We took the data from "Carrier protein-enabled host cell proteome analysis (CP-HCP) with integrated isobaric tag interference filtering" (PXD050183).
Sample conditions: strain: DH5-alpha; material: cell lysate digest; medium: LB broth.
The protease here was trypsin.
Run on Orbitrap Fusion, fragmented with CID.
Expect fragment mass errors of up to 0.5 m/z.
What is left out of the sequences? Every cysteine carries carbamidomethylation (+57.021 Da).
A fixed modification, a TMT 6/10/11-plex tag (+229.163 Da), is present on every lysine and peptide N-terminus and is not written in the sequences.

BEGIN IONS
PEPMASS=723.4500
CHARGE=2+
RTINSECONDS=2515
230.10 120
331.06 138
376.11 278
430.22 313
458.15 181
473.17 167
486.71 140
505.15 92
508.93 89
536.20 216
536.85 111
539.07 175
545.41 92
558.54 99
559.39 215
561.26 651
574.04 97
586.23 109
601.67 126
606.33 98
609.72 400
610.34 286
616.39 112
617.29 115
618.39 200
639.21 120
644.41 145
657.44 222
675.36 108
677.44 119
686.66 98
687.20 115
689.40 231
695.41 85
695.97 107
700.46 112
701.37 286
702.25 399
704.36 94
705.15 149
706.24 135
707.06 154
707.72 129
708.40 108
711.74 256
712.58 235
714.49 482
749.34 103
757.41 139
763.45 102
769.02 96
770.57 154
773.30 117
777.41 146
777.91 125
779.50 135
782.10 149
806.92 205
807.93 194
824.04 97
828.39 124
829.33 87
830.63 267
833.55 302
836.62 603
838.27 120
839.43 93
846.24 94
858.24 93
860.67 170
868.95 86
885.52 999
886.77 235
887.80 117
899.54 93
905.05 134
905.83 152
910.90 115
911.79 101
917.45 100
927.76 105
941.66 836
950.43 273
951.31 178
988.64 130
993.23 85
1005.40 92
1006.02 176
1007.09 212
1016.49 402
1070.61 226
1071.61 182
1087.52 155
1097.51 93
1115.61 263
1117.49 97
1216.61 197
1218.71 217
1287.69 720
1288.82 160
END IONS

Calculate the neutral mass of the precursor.
The neutral mass is 1444.885 Da, from (m/z − 1.00728) × 2.

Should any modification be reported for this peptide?
No modifications to list.

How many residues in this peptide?
It contains 9 residues.

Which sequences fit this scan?
TVMPVALEK [secure, 99%]

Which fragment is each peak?
y1 = 376.11, y2 = 505.15, y3 = 618.39, y4 = 689.40, y6 = 885.52, y7 = 1016.49, y7(2+) = 508.93, y8 = 1115.61, b1 = 331.06, b2 = 430.22, b3 = 561.26, b5 = 757.41, b6 = 828.39, b7 = 941.66, b8 = 1070.61, precursor-H2O(2+) = 714.49, b8 iso1 = 1071.61